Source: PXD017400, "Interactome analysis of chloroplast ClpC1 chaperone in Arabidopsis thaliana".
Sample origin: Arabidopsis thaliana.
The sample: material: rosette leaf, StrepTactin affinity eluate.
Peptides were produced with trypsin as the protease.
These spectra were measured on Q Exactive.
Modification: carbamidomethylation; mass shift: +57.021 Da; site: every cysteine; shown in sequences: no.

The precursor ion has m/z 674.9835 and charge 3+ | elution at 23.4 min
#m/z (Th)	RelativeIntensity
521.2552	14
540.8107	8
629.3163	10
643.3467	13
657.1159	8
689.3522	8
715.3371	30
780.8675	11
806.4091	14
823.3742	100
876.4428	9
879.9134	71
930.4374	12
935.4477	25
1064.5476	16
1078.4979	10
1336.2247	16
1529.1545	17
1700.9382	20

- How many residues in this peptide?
  Peptide length = 17 residues.

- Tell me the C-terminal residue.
  It is arginine (R).

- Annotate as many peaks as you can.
  521.2552 → y4
806.4091 → y6 +WV
935.4477 → y7 +E
629.3163 → y10^2 +GHK
715.3371 → y12^2 +GD
823.3742 → y14^2 +SE
879.9134 → y15^2 +I
930.4374 → y16^2 +T

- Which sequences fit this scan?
  YTISEGDGHKEWVSCVR (prob. 99%)

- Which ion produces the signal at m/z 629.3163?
  The ion y10^2 accounts for m/z 629.3163: the last 10 residues (GHKEWVSCVR), charge 2+.

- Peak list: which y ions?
  y4, y6, y7, y10, y12, y14, y15 and y16.

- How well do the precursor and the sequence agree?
  The theoretical m/z is 674.9828, which gives an error of +1.1 ppm.

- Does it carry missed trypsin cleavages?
  1 missed, following K10.